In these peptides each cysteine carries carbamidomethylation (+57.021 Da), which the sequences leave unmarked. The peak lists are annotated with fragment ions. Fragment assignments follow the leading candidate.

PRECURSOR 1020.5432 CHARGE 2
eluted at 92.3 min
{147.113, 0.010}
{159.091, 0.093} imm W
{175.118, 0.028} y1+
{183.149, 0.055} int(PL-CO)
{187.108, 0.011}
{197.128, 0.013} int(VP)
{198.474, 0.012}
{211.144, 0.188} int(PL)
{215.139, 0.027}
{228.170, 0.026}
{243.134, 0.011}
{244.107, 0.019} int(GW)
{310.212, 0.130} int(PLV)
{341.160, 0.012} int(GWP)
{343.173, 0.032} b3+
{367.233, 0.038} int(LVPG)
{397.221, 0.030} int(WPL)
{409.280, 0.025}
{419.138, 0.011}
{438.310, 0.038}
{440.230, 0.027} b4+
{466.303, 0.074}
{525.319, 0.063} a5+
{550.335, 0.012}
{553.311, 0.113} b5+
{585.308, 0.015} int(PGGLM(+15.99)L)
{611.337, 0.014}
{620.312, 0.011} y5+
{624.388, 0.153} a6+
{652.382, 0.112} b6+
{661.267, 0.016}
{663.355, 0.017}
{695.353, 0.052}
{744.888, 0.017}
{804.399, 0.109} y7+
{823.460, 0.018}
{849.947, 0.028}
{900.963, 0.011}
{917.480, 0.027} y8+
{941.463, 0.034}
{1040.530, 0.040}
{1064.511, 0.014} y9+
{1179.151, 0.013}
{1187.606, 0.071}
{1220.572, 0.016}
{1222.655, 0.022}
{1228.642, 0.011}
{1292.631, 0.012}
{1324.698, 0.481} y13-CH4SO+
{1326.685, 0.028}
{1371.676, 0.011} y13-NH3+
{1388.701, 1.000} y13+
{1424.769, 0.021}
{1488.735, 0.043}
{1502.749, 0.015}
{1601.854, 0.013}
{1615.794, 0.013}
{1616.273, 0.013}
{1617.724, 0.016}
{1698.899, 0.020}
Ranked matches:
- VGWPLVPGGLM(+15.99)LPSPNAYR - 0.99
Error: +2.7 ppm | Bonds covered: 9 of 18 | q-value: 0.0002 | Protein's organism: Sordaria macrospora | Precursor neutral mass: 2039.072 Da | Order taken from the database: V1-W3, P7-L10, P13-S14, P15-Y18

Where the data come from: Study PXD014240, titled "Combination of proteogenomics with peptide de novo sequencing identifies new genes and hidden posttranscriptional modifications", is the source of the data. Sample species: Sordaria macrospora. Proteins were proteolysed with trypsin.